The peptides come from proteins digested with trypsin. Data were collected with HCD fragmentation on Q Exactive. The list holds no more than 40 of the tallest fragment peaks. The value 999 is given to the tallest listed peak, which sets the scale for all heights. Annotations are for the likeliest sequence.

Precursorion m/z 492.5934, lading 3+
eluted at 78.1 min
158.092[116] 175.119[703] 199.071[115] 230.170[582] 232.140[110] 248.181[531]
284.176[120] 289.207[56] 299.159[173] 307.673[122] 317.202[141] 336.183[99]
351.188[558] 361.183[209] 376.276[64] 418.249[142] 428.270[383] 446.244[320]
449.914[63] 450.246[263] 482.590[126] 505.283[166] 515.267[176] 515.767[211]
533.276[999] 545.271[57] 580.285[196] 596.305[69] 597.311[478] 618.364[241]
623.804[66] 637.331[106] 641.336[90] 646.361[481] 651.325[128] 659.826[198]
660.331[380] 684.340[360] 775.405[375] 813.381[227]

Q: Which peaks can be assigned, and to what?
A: 175.119 y(1) +R; 361.183 y(3) +GE; 307.673 y(5)^2+ +PR; 351.188 y(6)^2+ +S; 515.767 y(9)^2+ +SLE; 580.285 y(10)^2+ +E; 317.202 b(1) +[TMT6plex]-S; 446.244 b(2) +E; 533.276 b(3) +S; 646.361 b(4) +L; 775.405 b(5) +E; 651.325 b(10)^2+; 158.092 y(1)-17; 597.311 y(5)-17; 299.159 y(5)-17^2+; 684.340 y(6)-17; 813.381 y(7)-17; 515.267 b(3)-18; 289.207 a(1); 418.249 a(2); 505.283 a(3); 618.364 a(4); 230.170 tag ion

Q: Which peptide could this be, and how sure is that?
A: [TMT6plex]-SESLESPRGER, 99%